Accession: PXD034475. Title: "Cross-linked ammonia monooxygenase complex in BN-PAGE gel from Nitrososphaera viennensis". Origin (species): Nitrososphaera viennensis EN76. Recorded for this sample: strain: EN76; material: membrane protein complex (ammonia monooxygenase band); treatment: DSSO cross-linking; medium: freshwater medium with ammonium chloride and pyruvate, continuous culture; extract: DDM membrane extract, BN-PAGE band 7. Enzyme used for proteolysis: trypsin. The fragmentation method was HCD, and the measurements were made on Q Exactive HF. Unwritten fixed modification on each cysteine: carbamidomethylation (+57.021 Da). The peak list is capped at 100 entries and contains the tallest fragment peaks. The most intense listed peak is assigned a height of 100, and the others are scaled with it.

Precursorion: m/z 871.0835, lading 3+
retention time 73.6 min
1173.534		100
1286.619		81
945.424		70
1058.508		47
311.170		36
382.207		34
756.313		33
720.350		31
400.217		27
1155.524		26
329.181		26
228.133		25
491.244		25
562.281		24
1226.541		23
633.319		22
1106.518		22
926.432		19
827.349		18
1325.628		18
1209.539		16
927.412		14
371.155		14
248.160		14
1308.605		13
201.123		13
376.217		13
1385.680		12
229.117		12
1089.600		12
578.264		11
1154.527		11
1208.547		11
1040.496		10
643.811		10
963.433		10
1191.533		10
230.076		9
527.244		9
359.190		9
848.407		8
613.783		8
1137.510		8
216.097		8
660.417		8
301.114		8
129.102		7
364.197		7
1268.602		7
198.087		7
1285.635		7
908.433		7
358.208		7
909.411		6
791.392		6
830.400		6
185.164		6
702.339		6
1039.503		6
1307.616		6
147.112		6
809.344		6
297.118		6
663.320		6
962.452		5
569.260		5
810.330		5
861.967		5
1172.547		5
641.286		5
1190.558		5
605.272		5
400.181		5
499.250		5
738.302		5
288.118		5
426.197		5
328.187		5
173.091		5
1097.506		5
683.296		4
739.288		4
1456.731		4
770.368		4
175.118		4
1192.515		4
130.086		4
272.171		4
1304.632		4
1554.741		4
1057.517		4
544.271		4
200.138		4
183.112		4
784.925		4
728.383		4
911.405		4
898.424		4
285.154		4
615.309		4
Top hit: no reliable match
Neutral mass: 2610.229 Da